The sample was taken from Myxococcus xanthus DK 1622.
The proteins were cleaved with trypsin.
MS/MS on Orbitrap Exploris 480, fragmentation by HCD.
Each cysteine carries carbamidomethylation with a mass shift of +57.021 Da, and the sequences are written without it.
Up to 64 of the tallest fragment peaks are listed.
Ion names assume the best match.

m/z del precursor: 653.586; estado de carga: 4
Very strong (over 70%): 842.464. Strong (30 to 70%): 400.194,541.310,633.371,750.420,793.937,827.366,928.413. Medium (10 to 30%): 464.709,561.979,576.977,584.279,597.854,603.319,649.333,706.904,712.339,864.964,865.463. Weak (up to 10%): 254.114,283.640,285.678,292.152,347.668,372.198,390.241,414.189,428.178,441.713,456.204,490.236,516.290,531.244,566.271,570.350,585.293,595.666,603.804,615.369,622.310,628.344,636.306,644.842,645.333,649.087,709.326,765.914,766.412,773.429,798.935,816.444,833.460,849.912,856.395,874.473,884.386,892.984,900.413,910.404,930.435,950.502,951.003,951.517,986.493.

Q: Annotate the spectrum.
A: 842.464 [y16^2]; 827.366 [b8]; 400.194 [b4]; 750.420 [y14^2]; 928.413 [b9]; 793.937 [y15^2]; 541.310 [y10^2]; 633.371 [y12^2]; 561.979 [y16^3]; 706.904 [y13^2]; 597.854 [y11^2]; 712.339 [b7]; 464.709 [b9^2]; 584.279 [b6]; 649.333 [p-NH3^4]; 709.326 [b14^2]; 951.003 [y18^2 isotope]; 570.350 [y5]; 414.189 [b8^2]; 892.984 [y17^2]; 910.404 [b9-H2O]; 649.087 [p-H2O^4]; 833.460 [y16-H2O^2]; 428.178 [internal PSQD]; 950.502 [y18^2]; 347.668 [b7-H2O^2]; 372.198 [a4]; 900.413 [a9]; 566.271 [b6-H2O]; 285.678 [y5^2]; 595.666 [y17^3]; 283.640 [b6-H2O^2]

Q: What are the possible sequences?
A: RDGAPSQDTPSSFALPVVTDRPAAR [99%]

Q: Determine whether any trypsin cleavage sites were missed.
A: The count is 1, after R1.

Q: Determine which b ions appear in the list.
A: b4, b6, b7, b8, b9 and b14.

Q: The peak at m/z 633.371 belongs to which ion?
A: The peak at m/z 633.371 belongs to y12^2, i.e. the last 12 residues (ALPVVTDRPAAR), charge 2+.